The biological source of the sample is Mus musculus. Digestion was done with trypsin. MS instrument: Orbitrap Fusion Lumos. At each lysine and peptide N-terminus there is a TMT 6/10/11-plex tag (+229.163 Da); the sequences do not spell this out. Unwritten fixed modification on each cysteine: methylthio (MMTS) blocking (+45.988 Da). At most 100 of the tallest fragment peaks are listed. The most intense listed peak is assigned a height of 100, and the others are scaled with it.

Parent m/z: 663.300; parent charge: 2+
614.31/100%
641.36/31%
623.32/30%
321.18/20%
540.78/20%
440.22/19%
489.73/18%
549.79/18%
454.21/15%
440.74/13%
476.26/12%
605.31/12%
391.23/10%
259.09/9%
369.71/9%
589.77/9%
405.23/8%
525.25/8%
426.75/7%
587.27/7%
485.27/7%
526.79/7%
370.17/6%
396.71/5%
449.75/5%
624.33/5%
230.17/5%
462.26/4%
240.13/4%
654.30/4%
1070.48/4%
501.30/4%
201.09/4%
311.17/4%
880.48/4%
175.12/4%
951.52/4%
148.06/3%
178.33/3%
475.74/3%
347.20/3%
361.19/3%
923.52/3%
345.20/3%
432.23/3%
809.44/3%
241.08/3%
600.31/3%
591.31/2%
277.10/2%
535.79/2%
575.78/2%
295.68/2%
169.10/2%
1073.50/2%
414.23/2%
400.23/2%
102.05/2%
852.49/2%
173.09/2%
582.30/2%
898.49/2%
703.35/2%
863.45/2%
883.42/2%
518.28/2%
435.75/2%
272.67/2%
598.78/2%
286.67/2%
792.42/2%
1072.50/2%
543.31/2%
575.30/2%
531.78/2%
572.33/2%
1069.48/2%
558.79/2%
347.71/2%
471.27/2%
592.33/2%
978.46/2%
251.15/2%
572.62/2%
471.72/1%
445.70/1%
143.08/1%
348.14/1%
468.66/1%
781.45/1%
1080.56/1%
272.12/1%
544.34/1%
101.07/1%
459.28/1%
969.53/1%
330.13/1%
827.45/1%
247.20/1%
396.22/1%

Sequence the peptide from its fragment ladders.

In neutral form, the 2+ precursor at m/z 663.300 has a mass of 1324.585 Da.

y series read C-terminus first; origin at water plus a proton (19.018):
y1 148.06: +129.04 = E
y2 277.10: +129.04 = E
y3 348.14: +71.04 = A
y 587.27: +239.13 = a stretch that the mass alone does not identify
Step from the final y ion to the whole peptide (MH+): 738.32 = a stretch that the mass alone does not identify

b ions read from the N-terminal end; the starting point is a proton (1.007):
b1 345.20: +344.19 = D with the terminal +229.16
b2 501.30: +156.10 = R
b3 572.33: +71.03 = A
b 978.46: +406.13 = a stretch that the mass alone does not identify
Gap between the last b ion and the whole peptide (MH+, less water): 329.12 = a stretch that the mass alone does not identify

b 572.33 plus y 587.27 differs from the neutral mass plus two protons by 167.00 = S(+79.97)

These steps get as far as DRAS[Phospho]{239.13}AEE, leaving the gaps open.

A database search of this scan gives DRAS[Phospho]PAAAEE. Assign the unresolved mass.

The gap of 239.13 is PAA, calculated 239.127.
Total: 1324.586 Da calculated, 1324.585 Da from the precursor.

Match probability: 99%
Ions assigned:
148.06 → y1
277.10 → y2
348.14 → y3
587.27 → y6
345.20 → b1
501.30 → b2
572.33 → b3
454.21 → b6 2+
978.46 → b7
489.73 → b7 2+
525.25 → b8 2+
589.77 → b9 2+
259.09 → y2-H2O
330.13 → y3-H2O
883.42 → y9-H3PO4
641.36 → b4-H3PO4
369.71 → b5-H3PO4 2+
809.44 → b6-H3PO4
405.23 → b6-H3PO4 2+
445.70 → b6-NH3 2+
880.48 → b7-H3PO4
440.74 → b7-H3PO4 2+
951.52 → b8-H3PO4
476.26 → b8-H3PO4 2+
1080.56 → b9-H3PO4
540.78 → b9-H3PO4 2+
544.34 → a3
614.31 → prec-H3PO4 2+
654.30 → prec-H2O 2+
143.08 → internal-AA
169.10 → internal-PA
173.09 → internal-AE-CO
201.09 → internal-AE
240.13 → internal-PAA
272.12 → internal-AAE
311.17 → internal-PAAA
440.22 → internal-PAAAE
102.05 → immonium E
230.17 → cleaved tag